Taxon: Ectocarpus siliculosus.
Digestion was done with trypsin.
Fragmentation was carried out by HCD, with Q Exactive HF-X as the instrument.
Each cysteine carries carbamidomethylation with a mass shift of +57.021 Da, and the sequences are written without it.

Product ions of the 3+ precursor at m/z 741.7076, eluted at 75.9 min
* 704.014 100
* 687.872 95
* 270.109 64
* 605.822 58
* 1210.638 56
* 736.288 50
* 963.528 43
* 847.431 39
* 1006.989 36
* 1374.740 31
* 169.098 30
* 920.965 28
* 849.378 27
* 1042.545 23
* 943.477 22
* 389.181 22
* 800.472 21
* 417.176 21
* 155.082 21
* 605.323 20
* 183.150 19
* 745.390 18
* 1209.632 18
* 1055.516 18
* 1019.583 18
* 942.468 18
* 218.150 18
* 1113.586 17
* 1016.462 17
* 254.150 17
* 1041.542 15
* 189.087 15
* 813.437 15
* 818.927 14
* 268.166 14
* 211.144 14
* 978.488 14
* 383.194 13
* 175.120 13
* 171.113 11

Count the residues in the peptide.
Number of residues: 20.

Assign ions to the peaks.
y19 3+ = 704.014, y12 2+ = 687.872, internal PGD = 270.109, y8 = 963.528, y15 2+ = 847.431, y18 2+ = 1006.989, y12 = 1374.740, y16 2+ = 920.965, b8 = 849.378, y7 = 800.472, internal PGDF = 417.176, internal PG = 155.082, a2 = 183.150, y13 2+ = 745.390, y19 2+ = 1055.516, y2 = 218.150, y14 2+ = 818.927, b3 = 268.166, b2 = 211.144, y17 2+ = 978.488, b4 = 383.194

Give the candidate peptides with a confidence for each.
IPGDFGFDPSNLYSRPELAK
Assignment confidence: very strong
Lower-ranked matches: none close